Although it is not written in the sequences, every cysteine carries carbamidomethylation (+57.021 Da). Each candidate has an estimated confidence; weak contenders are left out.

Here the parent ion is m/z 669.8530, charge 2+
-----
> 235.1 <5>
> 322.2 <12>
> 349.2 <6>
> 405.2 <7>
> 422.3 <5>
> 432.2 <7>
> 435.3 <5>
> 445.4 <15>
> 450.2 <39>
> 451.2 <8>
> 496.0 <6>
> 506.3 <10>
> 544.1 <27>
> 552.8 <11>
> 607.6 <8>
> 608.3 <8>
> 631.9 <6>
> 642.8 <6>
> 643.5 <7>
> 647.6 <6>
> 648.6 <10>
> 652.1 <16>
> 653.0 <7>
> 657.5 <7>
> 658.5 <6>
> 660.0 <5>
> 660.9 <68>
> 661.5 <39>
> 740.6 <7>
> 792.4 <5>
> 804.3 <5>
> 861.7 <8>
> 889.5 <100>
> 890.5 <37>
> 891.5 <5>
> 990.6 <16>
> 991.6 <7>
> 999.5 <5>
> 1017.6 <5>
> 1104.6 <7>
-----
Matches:
  AYNTPQGTAIFR (99%)
Mods: none
Molecular formula: C60H91N17O18
Precursor error: +13.9 ppm
Explained intensity: 72%
Bond coverage: 7 of 11
Observed mass: 1337.691 Da
Interpreted peaks: [(889.5, "y8"), (660.9, "precursor-H2O++"), (450.2, "b4"), (890.5, "y8 M+1"), (544.1, "y10-H2O++"), (990.6, "y9"), (445.4, "y8++"), (322.2, "y2"), (552.8, "y10++"), (506.3, "y4"), (451.2, "b4 M+1"), (432.2, "b4-H2O"), (991.6, "y9 M+1"), (1104.6, "y10"), (349.2, "b3"), (496.0, "y9++"), (235.1, "b2"), (435.3, "y3"), (422.3, "a4"), (999.5, "b10-H2O"), (792.4, "y7"), (1017.6, "b10")]

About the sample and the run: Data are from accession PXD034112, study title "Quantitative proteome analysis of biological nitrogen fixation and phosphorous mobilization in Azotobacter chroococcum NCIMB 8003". Conditions of this sample: organism: Azotobacter chroococcum; strain: NCIMB 8003; material: cells. The sample was digested using trypsin. Instrument: Orbitrap Fusion; fragmentation: CID. Fragment masses are of low resolution, good to about 0.5 m/z.